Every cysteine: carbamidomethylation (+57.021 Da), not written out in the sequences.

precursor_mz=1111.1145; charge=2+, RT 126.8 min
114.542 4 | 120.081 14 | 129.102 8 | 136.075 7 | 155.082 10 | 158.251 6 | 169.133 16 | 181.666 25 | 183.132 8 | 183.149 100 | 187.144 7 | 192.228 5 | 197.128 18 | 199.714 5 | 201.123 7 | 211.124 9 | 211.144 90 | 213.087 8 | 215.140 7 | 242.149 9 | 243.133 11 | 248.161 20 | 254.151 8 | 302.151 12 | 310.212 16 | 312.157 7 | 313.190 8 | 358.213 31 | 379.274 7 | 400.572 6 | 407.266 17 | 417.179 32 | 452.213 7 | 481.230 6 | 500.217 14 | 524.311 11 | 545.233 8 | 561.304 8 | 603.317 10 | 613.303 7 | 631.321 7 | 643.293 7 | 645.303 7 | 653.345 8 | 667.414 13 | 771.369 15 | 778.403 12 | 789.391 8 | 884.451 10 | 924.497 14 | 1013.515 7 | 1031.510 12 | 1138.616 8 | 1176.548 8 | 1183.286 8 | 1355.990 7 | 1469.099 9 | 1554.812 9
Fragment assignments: a2 = 183.149 | b2 = 211.144 | internal PGFD = 417.179 | internal PLF = 358.213 | y2 = 248.161 | internal PV = 197.128 | b4 = 407.266 | b3 = 310.212 | internal PV-CO = 169.133 | y8 = 924.497 | immonium F = 120.081 | b6 = 667.414 | internal FPG = 302.151 | y4 = 524.311 | internal LE = 243.133 | internal PG = 155.082 | y14 = 1554.812 | y10-NH3++ = 561.304 | y10 = 1138.616 | y1-H2O = 129.102 | y5 = 653.345 | internal TL = 215.140 | immonium Y = 136.075 | internal TL-CO = 187.144
First choice: LPVPLFPGFDTLGTLEYITK (fairly high)
Monoisotopic mass: 2220.2082 Da; Precursor error: +2.8 ppm; Share of listed intensity explained: 62%; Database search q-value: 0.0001; Species: Mycobacterium tuberculosis; Precursor neutral mass: 2220.214 Da

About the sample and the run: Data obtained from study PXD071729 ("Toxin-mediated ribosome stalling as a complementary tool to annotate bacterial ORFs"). Taxon: Mycobacterium tuberculosis H37Rv. The protease used was trypsin. Source instrument: Orbitrap Eclipse.